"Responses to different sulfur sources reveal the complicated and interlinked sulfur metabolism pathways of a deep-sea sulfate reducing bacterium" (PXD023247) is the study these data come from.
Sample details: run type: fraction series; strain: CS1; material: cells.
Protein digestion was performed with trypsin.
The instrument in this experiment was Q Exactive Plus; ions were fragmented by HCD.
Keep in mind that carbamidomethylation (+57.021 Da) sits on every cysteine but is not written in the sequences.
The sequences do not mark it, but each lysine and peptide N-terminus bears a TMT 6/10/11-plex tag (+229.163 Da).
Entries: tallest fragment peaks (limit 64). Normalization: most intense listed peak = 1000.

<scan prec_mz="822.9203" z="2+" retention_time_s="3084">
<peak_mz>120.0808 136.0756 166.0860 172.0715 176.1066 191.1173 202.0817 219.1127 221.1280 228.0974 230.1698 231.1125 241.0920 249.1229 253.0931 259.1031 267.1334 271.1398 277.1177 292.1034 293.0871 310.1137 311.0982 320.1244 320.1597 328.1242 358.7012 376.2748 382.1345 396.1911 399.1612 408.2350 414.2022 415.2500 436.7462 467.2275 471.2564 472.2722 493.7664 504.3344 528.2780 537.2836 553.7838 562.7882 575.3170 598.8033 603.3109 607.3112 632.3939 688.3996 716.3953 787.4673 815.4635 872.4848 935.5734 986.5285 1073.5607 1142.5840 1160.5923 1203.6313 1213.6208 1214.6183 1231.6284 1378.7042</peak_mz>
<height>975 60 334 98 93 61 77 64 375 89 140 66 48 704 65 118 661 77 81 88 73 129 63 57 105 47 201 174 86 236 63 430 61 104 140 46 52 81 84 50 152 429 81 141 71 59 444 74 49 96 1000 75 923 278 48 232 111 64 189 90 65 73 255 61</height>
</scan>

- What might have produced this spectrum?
  GQGMLVGNSSAFTF (99%)

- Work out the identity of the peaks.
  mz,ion
166.0860,y1
267.1334,y2
414.2022,y3
415.2500,b2
472.2722,b3
603.3109,b4
716.3953,b5
815.4635,b6
872.4848,b7
986.5285,b8
1073.5607,b9
1160.5923,b10
1231.6284,b11
1378.7042,b12
249.1229,y2-H2O
396.1911,y3-H2O
467.2275,y4-H2O
1142.5840,b10-H2O
1213.6208,b11-H2O
575.3170,a4
688.3996,a5
787.4673,a6
1203.6313,a11
172.0715,internal GN
191.1173,internal AF-CO
202.0817,internal NS
219.1127,internal AF
241.0920,internal GNS-H2O
259.1031,internal GNS
271.1398,internal VGN
320.1597,internal AFT
120.0808,imm. F
230.1698,intact tag
1214.6183,b11-H2O isotope